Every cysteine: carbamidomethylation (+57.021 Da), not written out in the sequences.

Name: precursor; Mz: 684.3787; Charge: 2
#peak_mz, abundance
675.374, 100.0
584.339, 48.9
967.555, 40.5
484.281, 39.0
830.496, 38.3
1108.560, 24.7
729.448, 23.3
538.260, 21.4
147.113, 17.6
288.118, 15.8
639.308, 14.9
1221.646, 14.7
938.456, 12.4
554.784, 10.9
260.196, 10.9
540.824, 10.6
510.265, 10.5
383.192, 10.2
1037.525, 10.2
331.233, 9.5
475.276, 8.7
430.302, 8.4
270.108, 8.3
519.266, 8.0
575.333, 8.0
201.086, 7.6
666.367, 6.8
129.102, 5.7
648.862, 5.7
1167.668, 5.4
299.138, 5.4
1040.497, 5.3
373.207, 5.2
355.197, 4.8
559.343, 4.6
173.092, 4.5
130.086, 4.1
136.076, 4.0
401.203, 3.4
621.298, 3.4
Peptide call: AESIHTGLEVAIK 0.99
Mods: none
Molecular formula: C60H102N16O20
Precursor error: -2.0 ppm
Share of listed intensity explained: 96%
Residues the ladder does not order: G7-L8
Assignments: 129.102: y1-H2O+, 130.086: y1-NH3+, 147.113: y1+, 173.092: a2+, 201.086: b2+, 260.196: y2+, 270.108: b3-H2O+, 288.118: b3+, 331.233: y3+, 373.207: a4+, 383.192: b4-H2O+, 401.203: b4+, 430.302: y4+, 475.276: y9-H2O++, 484.281: y9++, 510.265: b10-H2O++, 519.266: b10++, 538.260: b5+, 540.824: y10++, 554.784: b11++, 559.343: y5+, 575.333: y11-H2O++, 584.339: y11++, 621.298: b6-H2O+, 639.308: b6+, 648.862: y12++, 675.374: precursor-H2O++, 729.448: y7+, 830.496: y8+, 938.456: b9+, 967.555: y9+, 1037.525: b10+, 1108.560: b11+, 1167.668: y11+, 1221.646: b12+

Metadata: Experimental condition: run type: standard. Fragmentation was carried out by HCD. Origin: chemical peptide synthesis.